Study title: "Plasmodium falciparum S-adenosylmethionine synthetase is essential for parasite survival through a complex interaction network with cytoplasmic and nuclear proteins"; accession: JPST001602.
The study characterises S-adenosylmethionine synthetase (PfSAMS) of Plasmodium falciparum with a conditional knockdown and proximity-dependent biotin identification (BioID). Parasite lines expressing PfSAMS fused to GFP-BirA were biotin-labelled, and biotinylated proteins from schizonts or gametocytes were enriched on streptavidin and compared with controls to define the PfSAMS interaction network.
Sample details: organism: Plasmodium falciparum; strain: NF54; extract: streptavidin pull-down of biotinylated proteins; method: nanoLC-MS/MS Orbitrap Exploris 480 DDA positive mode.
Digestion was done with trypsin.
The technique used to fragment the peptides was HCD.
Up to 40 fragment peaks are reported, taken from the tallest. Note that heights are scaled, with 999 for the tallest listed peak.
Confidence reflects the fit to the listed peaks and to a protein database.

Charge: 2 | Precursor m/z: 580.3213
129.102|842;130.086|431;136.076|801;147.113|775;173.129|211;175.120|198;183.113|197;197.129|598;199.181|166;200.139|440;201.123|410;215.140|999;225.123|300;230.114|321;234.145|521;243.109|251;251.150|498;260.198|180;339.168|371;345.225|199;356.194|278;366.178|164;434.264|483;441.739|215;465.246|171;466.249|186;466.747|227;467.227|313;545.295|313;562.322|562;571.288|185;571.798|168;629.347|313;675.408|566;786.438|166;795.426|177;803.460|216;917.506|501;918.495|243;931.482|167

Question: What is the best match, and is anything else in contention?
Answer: ELNQIQSLSK
Probability correct: 99%

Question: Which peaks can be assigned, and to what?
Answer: y1-H2O (129.102); y1-NH3 (130.086); y1 (147.113); SL-CO internal (173.129); SL-H2O internal (183.113); SL internal (201.123); a2 (215.140); b2-H2O (225.123); y2 (234.145); NQ internal (243.109); b3-H2O (339.168); LNQ internal (356.194); y4 (434.264); b4-H2O (467.227); y5-NH3 (545.295); y5 (562.322); y6 (675.408); y7-NH3 (786.438); y7 (803.460); y8 (917.506)

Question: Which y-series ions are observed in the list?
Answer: y1, y2, y4, y5, y6, y7 and y8.

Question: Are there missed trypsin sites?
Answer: No missed cleavages.

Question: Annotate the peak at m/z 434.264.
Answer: m/z 434.264 is assigned as y4, that is, the last 4 residues (SLSK), charge 1+.

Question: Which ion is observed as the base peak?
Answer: What appears at m/z 215.140 is a2, namely the first 2 residues (EL), charge 1+, minus CO.